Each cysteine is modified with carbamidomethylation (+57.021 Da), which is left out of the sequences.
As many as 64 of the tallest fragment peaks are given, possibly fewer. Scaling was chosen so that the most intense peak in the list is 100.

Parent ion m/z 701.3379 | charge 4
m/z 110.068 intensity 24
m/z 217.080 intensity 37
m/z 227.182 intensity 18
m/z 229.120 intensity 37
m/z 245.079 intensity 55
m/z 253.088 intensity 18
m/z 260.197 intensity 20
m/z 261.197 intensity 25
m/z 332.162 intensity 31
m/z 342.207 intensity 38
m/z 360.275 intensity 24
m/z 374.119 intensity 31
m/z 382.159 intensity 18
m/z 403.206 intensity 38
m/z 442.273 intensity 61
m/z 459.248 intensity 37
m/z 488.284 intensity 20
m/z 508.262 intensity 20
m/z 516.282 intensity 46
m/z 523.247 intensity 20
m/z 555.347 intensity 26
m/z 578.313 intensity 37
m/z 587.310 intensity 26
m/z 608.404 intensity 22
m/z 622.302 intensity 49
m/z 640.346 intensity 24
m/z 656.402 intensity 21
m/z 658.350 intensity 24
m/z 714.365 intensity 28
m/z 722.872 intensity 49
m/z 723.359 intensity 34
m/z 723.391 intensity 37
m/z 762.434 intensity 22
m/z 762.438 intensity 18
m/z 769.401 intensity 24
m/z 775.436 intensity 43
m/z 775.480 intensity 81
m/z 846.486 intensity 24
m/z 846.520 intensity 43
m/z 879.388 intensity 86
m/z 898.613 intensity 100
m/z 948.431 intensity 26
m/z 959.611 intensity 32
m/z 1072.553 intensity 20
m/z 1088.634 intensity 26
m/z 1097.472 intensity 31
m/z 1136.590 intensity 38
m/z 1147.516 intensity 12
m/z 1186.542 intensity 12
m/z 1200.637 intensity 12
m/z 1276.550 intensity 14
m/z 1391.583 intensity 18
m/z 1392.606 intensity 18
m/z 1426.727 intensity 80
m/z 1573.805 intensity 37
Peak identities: [(260.20, "y2+ +LK"), (775.48, "y7+"), (846.52, "y8+ +A"), (959.61, "y9+ +L"), (1088.63, "y10+ +E"), (245.08, "b2+ +DE"), (374.12, "b3+ +E"), (1276.55, "b11+"), (1391.58, "b12+ +D"), (217.08, "a2+")]
Plausible peptides:
- DEELEHHDTGLDHDAELAPAYALLK (highly likely)
Molecular formula: C122H184N32O44
Error: +2.9 ppm
Intensity explained: 20%
Bond coverage: 9 of 24
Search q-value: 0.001
Taxon: Mus musculus

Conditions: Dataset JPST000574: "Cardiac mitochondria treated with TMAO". Sampled organism(s): Mus musculus. Sample conditions: run type: fraction series; material: cardiac mitochondria; extract: SDS-PAGE in-gel tryptic digest. The digesting enzyme was trypsin. Run on TripleTOF 5600.